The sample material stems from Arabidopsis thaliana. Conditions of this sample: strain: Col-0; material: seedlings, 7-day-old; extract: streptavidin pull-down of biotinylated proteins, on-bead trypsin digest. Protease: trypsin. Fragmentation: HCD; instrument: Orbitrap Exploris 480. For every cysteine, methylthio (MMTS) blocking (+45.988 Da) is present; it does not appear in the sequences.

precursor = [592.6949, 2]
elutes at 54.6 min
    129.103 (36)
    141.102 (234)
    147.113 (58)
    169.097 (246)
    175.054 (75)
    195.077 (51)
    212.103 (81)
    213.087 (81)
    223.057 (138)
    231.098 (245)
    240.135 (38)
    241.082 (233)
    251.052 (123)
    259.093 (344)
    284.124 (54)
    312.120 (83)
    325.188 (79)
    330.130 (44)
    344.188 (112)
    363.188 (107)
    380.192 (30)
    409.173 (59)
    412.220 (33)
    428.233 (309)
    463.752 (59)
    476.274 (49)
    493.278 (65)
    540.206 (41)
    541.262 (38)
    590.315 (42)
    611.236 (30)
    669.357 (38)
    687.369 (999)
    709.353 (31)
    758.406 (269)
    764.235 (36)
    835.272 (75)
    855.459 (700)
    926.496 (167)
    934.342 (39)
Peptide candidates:
1. TCVADESHAGC: 0.70
Neutral mass: 1183.375 Da
Interpreted peaks: y7 at 764.235; y8 at 835.272; y9 at 934.342; b2 at 251.052; a2 at 223.057